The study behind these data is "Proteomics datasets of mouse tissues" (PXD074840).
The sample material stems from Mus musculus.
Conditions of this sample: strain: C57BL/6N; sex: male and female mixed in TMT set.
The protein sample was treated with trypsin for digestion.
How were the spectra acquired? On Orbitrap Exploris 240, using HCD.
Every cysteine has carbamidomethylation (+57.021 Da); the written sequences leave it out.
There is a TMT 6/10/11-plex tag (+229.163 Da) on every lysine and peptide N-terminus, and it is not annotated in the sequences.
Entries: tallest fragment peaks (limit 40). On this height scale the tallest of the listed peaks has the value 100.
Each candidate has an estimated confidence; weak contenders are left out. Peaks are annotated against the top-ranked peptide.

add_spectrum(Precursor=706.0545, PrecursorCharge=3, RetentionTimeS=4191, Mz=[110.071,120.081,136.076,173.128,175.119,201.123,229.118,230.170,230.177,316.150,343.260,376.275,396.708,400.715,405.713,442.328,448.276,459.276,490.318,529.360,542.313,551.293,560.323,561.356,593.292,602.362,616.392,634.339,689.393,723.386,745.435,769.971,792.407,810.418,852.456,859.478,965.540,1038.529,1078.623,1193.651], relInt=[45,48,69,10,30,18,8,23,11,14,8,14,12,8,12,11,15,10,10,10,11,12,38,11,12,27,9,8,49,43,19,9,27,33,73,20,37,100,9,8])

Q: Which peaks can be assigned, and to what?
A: 175.12 -> y1 +R | 602.36 -> y6 | 689.39 -> y7 +S | 852.46 -> y8 +Y | 965.54 -> y9 +L | 1078.62 -> y10 +I | 1193.65 -> y11 +D | 459.28 -> b3 +AAS | 560.32 -> b4 +T | 723.39 -> b5 +Y | 810.42 -> b6 +S | 1038.53 -> b8 +LD | 542.31 -> b4-H2O | 792.41 -> b6-H2O | 173.13 -> internal SL-CO | 201.12 -> internal SL | 229.12 -> internal LD | 316.15 -> internal SLD | 136.08 -> Imm-Y | 230.17 -> tag ion

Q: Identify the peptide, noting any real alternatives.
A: {"AASTYSLDILYSGSGILR": 0.99}

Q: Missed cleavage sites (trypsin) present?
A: Zero.

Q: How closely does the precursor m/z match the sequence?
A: The error is +0.1 ppm relative to the theoretical m/z of 706.0544.

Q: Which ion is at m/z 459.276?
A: At m/z 459.276 the ion is b3, which denotes the first 3 residues (AAS), charge 1+.